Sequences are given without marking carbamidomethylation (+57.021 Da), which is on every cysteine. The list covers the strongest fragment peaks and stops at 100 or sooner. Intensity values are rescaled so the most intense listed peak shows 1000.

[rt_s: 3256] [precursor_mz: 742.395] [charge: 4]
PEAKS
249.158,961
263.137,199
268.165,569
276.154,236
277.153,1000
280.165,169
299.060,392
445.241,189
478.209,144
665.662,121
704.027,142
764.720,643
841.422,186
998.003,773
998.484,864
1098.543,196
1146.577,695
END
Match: YLVSVLPSLPSEHIESIHNFLLSDEK (0.60)
Peak assignments: 276.154 (y2); 478.209 (y4); 841.422 (y14(2+)); 998.003 (y17(2+)); 665.662 (y17(3+)); 1146.577 (y20(2+)); 764.720 (y20(3+)); 277.153 (b2); 445.241 (b4-H2O); 249.158 (a2)

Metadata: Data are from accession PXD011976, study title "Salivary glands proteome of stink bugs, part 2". The sample originates from Nezara viridula. Recorded for this sample: material: salivary glands; sex and stage: mature female; extract: soluble protein extract, trypsin digest. Enzyme used for proteolysis: trypsin. The peptides were measured on Q Exactive Plus.